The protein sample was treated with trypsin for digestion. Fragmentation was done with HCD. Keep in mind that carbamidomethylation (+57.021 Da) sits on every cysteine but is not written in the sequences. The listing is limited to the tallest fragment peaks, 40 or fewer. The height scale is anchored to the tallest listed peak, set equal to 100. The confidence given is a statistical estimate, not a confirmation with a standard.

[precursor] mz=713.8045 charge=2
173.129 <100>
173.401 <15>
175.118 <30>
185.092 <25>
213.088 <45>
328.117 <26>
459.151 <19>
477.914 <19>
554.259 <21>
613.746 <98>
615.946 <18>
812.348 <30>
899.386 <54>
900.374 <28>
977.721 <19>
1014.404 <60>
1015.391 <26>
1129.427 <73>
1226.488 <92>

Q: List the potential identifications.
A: SIPDDSEESYER, 0.99

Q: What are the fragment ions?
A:
- 173.13: a2
- 613.75: y10++
- 1226.49: y10
- 1129.43: y9
- 1014.40: y8
- 899.39: y7
- 213.09: internal PD
- 812.35: y6
- 175.12: y1
- 328.12: internal PDD
- 185.09: internal PD-CO
- 554.26: y4

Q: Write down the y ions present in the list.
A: y1, y4, y6, y7, y8, y9 and y10.

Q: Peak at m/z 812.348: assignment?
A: m/z 812.348 is y6: the last 6 residues (EESYER), charge 1+.

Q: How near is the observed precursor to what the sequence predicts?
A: Theoretical m/z = 713.8021, thus error = +3.4 ppm.